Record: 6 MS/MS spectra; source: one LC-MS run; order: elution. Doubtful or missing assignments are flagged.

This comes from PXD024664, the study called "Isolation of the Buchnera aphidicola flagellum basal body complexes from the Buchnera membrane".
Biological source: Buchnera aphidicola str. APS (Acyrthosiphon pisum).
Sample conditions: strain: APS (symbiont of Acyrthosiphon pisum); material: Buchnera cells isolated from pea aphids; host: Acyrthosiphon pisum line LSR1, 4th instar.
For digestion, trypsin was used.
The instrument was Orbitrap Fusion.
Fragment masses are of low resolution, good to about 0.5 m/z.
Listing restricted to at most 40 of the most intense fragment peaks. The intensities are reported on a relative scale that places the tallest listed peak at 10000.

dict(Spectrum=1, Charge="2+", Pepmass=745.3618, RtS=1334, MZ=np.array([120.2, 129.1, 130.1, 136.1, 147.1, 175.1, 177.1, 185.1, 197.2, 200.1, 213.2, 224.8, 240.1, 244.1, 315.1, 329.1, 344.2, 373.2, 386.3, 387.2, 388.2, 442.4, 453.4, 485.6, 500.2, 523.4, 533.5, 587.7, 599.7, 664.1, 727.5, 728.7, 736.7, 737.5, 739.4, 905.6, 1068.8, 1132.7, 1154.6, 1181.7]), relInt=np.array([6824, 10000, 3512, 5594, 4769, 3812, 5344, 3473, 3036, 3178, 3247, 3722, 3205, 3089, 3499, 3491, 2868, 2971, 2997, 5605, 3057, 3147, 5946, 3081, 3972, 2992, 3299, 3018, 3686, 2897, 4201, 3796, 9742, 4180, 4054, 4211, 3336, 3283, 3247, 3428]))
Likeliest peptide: not identified

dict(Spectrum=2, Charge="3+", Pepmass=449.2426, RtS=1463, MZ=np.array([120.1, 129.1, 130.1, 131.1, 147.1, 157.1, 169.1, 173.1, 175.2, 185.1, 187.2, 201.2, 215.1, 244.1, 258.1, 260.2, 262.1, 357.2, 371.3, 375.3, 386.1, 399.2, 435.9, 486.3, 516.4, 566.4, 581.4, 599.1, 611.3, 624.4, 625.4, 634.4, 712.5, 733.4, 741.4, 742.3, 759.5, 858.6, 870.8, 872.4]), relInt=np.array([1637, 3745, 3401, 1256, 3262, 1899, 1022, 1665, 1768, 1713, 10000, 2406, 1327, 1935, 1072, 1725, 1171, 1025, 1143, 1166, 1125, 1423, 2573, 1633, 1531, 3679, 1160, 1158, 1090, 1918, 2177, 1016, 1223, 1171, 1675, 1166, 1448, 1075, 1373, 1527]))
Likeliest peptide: RALEIEDMQLK
How sure: 25%
Close rivals: EKQKEQSNINK [10%]
Identified fragments, taking the likeliest candidate:
129.1	a1 or y1-H2O
147.1	y1
260.2	y2
371.3	y3-NH3
634.4	y5
712.5	b6

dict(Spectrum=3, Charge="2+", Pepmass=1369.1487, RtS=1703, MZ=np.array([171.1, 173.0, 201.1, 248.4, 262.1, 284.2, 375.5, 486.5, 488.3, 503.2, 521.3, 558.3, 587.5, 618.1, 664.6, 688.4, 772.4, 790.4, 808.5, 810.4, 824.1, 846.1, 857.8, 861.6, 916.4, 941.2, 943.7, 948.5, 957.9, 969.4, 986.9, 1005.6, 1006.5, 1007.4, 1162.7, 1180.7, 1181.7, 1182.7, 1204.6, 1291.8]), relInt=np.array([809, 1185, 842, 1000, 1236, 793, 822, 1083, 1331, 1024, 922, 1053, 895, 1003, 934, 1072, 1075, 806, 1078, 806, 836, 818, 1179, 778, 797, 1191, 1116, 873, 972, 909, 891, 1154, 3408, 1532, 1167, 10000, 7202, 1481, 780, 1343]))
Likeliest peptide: no confident match

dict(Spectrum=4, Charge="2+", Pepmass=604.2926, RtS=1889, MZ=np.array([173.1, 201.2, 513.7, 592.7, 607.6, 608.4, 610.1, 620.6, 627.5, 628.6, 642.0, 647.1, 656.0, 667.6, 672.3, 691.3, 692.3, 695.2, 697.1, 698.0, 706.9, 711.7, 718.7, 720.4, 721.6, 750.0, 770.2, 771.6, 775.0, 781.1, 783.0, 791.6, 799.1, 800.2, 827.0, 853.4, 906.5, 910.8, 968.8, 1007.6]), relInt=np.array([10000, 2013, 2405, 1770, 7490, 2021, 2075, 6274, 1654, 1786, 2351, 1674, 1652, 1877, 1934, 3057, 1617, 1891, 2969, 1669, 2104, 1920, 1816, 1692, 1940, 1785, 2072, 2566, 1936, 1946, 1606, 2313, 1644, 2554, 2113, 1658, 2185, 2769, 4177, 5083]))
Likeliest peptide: SITDAC(+57.02)LNWK
How sure: 75%
Identified fragments:
173.1	a2
201.2	b2
720.4	y5
791.6	y6
906.5	y7
1007.6	y8

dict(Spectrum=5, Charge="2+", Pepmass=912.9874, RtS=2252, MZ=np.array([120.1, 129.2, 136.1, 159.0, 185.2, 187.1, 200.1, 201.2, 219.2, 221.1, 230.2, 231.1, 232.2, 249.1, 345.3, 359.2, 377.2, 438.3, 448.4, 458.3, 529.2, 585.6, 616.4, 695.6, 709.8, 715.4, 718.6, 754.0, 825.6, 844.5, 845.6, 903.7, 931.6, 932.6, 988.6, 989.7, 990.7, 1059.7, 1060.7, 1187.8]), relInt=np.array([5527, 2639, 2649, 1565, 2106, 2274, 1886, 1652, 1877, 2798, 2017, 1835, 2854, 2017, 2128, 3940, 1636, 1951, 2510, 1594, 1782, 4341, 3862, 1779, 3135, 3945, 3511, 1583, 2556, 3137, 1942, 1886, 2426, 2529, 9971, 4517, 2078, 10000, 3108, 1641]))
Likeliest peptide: unassigned

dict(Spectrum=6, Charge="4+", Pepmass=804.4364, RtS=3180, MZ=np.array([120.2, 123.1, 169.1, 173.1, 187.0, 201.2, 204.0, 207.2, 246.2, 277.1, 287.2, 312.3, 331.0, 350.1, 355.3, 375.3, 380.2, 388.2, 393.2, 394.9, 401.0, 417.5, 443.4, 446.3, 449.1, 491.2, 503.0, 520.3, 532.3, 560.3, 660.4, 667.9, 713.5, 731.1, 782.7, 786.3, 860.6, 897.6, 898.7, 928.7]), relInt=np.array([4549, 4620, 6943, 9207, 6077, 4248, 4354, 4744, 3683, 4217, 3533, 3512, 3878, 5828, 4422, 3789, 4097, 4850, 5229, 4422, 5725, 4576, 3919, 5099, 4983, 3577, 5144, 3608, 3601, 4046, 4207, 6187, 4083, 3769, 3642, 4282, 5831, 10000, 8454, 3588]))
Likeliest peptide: none found